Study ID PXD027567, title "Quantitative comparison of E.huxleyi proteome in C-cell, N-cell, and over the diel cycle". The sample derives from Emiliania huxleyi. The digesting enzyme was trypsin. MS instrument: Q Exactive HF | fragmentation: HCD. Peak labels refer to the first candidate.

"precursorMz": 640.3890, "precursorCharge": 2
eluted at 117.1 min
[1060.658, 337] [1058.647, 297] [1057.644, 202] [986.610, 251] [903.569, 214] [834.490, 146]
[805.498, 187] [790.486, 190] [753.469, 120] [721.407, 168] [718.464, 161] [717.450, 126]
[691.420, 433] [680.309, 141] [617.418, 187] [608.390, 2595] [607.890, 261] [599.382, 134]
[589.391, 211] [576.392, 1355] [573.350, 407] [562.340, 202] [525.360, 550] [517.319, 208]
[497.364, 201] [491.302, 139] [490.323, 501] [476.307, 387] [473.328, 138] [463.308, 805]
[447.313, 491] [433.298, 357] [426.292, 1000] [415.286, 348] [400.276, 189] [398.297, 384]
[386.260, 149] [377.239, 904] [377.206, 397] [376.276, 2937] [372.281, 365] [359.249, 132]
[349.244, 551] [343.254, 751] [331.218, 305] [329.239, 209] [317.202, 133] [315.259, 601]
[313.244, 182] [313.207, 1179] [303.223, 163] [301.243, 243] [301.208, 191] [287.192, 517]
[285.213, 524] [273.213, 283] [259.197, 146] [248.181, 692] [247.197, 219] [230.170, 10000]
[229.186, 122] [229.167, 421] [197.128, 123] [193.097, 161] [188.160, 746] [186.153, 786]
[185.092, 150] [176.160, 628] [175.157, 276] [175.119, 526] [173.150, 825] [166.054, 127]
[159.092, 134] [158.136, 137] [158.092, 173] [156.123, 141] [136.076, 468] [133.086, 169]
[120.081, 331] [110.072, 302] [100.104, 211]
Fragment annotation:
m/z 230.170: whole tag
m/z 359.249: y1-NH3
m/z 376.276: y1
m/z 377.206: b1
m/z 426.292: b2-CH4SO
m/z 463.308: y2
m/z 525.360: b3-CH4SO
m/z 576.392: y3
m/z 608.390: prec-CH4SO++
m/z 691.420: y4
m/z 753.469: b5-CH4SO
m/z 790.486: y5
m/z 903.569: y6
Suggested sequence: (tmt)-M(ox)LVDLSK(tmt)
ID confidence: near certain
Chemical formula: C51[13C]8H104N10[15N]2O16S; Monoisotopic mass: 1278.7623 Da; Mass error: +0.9 ppm; Intensity explained: 48%; Bonds covered: 6 of 6; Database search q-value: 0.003; Neutral mass: 1278.763 Da; Residues whose order the peaks leave open: none
Probable second peptide in the scan: (tmt)-FVSTGLAK(tmt), 2+, precursor 640.90. Ions: y2 447.313, b2 476.307, y4 617.418, y5 718.464, b5 721.407, y6 805.498, b6 834.490